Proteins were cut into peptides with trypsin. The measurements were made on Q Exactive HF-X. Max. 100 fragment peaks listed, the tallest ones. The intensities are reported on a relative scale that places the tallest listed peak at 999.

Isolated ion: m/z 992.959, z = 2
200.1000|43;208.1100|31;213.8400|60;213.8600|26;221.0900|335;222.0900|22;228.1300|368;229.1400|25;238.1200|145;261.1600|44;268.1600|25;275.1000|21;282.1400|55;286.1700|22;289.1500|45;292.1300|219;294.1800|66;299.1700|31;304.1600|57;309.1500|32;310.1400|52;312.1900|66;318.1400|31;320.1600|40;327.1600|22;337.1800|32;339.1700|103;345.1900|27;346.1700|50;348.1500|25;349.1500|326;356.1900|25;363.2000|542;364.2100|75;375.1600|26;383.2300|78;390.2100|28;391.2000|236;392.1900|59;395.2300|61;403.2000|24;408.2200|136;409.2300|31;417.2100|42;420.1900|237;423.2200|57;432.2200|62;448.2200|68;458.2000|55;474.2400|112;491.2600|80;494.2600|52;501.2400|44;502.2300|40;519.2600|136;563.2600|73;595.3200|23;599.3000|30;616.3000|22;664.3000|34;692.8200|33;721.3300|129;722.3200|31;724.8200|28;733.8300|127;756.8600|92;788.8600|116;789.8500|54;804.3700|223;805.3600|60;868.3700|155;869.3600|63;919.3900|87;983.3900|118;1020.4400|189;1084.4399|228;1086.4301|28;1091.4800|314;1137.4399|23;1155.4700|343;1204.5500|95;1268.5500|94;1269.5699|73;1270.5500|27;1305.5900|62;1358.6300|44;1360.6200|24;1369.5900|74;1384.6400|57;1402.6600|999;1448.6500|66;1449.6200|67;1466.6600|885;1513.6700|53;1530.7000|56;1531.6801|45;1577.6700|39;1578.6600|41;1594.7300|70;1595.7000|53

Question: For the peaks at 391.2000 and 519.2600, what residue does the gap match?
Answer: With a residue mass of 128.0586, glutamine (Q) matches the gap of 128.0600.

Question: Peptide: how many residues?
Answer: 18 amino acid residues.

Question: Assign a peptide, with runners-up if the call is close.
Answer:
#1 AVGYQPTLATDM(ox)GTMQER | near certain, 99%

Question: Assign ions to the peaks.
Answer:
228.1300 → b3
294.1800 → internal PTL-H2O
304.1600 → y2
312.1900 → internal PTL
320.1600 → internal VGY
349.1500 → internal GYQ
363.2000 → a4
383.2300 → internal PTLA
391.2000 → b4
432.2200 → y3
448.2200 → internal VGYQ
491.2600 → a5
501.2400 → b5-H2O
502.2300 → b5-NH3
519.2600 → b5
563.2600 → y4
599.3000 → internal PTLATD
616.3000 → b6
664.3000 → y5
721.3300 → y6
724.8200 → y13-H2O++
733.8300 → y13++
788.8600 → y14-H2O++
804.3700 → y7-CH4SO
868.3700 → y7
919.3900 → y8-CH4SO
983.3900 → y8
1020.4400 → y9-CH4SO
1084.4399 → y9
1091.4800 → y10-CH4SO
1155.4700 → y10
1268.5500 → y11
1369.5900 → y12
1402.6600 → y13-CH4SO
1448.6500 → y13-H2O
1449.6200 → y13-NH3
1466.6600 → y13
1577.6700 → y14-NH3
1578.6600 → y14-NH3 isotope
1594.7300 → y14

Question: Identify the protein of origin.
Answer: ATP synthase F(1) complex catalytic subunit beta, mitochondrial (Atp5f1b, P10719), residues 328 to 345; it is shared, with other genes numbering 1.

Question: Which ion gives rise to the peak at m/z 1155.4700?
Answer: That peak, m/z 1155.4700, is y10: the last 10 residues (ATDMGTMQER), charge 1+.

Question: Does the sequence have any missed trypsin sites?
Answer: There are none.

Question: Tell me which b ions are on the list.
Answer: b3, b4, b5 and b6.